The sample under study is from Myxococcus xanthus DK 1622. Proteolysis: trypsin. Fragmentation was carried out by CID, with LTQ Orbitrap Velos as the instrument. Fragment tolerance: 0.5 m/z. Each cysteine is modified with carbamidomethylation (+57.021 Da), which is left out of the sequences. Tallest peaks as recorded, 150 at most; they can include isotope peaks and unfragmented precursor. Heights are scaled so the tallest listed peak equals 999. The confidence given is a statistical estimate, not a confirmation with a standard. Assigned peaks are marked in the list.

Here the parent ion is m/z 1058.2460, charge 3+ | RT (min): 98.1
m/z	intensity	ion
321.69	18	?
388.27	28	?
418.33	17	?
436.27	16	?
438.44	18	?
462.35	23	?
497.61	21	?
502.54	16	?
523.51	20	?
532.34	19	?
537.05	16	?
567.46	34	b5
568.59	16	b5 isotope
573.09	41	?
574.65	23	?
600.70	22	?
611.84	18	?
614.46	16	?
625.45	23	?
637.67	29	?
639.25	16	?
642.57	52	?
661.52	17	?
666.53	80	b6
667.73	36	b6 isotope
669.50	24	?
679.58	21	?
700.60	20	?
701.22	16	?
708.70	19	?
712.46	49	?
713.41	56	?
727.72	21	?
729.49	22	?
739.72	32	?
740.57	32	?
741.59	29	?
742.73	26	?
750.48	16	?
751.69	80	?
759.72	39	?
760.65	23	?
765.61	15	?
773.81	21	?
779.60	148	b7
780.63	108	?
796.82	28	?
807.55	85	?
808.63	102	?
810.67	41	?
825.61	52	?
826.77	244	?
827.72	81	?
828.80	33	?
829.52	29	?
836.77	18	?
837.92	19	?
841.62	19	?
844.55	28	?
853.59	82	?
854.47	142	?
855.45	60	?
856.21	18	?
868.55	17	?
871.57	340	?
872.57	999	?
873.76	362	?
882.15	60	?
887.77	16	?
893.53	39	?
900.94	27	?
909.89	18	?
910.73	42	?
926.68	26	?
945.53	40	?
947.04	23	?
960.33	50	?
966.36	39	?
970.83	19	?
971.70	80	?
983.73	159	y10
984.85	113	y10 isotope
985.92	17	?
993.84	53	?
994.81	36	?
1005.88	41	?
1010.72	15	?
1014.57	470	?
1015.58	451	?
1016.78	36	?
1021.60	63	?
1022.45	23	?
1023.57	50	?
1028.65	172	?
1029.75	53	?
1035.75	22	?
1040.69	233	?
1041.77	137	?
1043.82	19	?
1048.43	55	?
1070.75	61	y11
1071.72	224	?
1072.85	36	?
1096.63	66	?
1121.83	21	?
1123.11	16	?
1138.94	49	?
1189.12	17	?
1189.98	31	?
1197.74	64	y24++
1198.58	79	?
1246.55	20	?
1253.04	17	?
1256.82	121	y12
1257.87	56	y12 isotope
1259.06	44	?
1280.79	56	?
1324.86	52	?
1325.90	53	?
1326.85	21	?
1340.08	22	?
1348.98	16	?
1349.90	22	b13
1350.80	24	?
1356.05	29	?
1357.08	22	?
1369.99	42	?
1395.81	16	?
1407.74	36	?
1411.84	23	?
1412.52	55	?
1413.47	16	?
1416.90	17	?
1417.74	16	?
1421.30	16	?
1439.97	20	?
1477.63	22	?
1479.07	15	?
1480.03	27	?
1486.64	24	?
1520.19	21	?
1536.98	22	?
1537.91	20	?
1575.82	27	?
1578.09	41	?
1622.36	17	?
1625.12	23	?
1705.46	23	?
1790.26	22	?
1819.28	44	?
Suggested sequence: VIEPQVIPASDEAGLGQIVWSPIAQGVLTGK
P(correct): 90%
PTMs: none; Chemical formula: C144H234N36O44; Calculated mass: 3171.7180 Da; Error: -0.6 ppm; Matched intensity: 10%; Neutral mass: 3171.716 Da